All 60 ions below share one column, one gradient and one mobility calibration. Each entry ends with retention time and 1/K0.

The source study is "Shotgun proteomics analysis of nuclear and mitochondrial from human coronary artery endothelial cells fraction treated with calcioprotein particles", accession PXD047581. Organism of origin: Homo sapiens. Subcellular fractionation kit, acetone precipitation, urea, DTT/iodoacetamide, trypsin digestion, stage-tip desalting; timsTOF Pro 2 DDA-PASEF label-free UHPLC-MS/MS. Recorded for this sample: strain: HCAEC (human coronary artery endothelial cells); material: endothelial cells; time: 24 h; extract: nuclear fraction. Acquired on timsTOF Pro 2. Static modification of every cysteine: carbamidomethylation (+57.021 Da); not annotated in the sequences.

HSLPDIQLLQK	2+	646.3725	28.7	0.940
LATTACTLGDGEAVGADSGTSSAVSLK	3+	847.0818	30.3	1.109
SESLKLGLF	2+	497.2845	40.2	0.821
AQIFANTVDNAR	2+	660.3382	19.7	0.953
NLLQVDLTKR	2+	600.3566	25.0	0.933
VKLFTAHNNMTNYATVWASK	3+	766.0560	31.6	0.942
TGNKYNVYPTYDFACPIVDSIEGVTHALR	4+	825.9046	51.0	1.011
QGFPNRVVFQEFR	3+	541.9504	31.2	0.829
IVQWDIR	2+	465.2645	25.1	0.808
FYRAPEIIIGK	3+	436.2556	27.4	0.771
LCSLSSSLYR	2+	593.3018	22.7	0.917
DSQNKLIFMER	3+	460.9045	24.8	0.734
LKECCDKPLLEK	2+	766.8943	10.3	1.023
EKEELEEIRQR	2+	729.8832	9.7	0.997
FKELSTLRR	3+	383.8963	10.8	0.721
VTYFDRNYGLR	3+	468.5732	21.8	0.763
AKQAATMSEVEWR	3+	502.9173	16.7	0.814
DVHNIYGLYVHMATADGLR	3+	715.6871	41.2	0.934
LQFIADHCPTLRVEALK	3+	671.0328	32.5	0.938
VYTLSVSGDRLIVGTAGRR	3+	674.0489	28.5	0.957
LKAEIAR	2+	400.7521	8.5	0.762
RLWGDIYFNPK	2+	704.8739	33.0	1.011
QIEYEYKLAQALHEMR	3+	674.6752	34.1	0.949
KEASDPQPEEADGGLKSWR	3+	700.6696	15.3	0.953
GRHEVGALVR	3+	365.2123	8.2	0.751
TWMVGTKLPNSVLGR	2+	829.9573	35.5	1.114
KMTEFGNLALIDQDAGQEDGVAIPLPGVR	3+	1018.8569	48.9	1.041
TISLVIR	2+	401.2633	26.1	0.758
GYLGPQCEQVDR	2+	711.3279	16.2	0.962
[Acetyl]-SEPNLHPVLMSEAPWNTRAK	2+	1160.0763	38.9	1.292
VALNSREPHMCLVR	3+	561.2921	17.9	0.886
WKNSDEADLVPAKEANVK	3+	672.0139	17.4	0.940
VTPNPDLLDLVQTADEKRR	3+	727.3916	36.2	0.921
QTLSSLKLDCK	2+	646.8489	16.9	0.971
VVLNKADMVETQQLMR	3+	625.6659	27.9	0.930
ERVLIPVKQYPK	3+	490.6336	16.8	0.859
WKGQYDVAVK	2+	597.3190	14.0	0.892
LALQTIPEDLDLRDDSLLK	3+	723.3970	46.5	0.964
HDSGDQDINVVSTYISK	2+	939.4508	28.5	1.117
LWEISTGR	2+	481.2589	24.5	0.810
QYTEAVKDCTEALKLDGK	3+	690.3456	21.5	0.936
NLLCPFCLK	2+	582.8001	39.5	0.872
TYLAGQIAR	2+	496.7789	16.6	0.830
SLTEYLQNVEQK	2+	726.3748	30.9	1.018
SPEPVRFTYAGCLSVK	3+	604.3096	29.6	0.835
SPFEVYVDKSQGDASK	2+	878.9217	20.9	1.108
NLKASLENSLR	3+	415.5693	17.8	0.775
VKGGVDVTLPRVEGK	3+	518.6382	19.6	0.836
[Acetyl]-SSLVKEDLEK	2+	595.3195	21.3	0.949
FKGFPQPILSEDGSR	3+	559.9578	29.9	0.788
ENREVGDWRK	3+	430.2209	8.9	0.766
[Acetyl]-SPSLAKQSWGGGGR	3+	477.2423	26.5	0.819
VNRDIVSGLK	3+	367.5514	14.0	0.677
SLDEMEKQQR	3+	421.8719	9.0	0.755
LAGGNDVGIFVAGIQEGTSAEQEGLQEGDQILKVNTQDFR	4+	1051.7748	51.2	1.176
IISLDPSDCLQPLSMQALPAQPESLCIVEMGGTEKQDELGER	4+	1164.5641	50.9	1.129
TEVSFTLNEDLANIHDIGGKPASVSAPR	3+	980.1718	38.9	1.100
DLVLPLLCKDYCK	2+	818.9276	41.7	1.107
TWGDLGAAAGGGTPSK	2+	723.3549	22.4	0.976
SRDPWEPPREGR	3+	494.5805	11.1	0.782